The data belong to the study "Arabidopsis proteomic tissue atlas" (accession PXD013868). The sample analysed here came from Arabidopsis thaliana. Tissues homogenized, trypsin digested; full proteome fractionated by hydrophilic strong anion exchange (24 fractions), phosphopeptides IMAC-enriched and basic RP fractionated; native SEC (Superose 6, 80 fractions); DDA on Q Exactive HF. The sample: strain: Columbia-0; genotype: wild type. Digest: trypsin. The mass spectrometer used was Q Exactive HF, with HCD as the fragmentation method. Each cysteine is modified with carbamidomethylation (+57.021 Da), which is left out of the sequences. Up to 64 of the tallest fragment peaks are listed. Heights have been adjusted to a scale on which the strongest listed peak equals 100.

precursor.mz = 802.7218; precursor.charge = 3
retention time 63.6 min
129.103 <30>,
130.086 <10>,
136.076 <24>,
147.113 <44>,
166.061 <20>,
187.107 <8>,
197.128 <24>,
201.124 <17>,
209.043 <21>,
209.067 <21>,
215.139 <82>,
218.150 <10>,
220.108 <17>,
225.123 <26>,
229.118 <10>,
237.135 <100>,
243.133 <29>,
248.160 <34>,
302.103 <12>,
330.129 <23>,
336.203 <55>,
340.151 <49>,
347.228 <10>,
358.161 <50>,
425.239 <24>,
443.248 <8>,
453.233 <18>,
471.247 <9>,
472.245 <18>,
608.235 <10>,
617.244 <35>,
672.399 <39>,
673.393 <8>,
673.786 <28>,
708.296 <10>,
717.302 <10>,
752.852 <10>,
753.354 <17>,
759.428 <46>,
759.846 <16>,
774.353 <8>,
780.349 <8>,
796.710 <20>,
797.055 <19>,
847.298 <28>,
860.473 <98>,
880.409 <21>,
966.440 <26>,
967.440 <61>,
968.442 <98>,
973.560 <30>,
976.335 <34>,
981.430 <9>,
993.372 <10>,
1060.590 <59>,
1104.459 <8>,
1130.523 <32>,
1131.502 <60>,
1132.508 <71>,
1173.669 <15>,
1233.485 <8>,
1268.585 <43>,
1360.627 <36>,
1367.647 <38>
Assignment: (ac)-SSDDERDEKELSLTSPEVVTK (high)
Theoretical neutral mass: 2405.1446 Da; Protein: ERBB-3 BINDING PROTEIN 1 (EBP1, Q96327); Organism: Arabidopsis thaliana
Identified fragments: 129.103: y1-H2O, 130.086: y1-NH3, 147.113: y1, 215.139: y4-NH3++, 248.160: y2, 347.228: y3, 425.239: int PEVV, 443.248: int ELSL, 608.235: b10-H2O++, 617.244: b10++, 672.399: y6, 673.786: b11++, 708.296: b12-H2O++, 717.302: b12++, 759.428: y7, 796.710: precursor-H2O+++, 797.055: precursor-NH3+++, 847.298: b7, 860.473: y8, 973.560: y9, 976.335: b8, 1060.590: y10, 1104.459: b9, 1130.523: b20++, 1173.669: y11, 1233.485: b10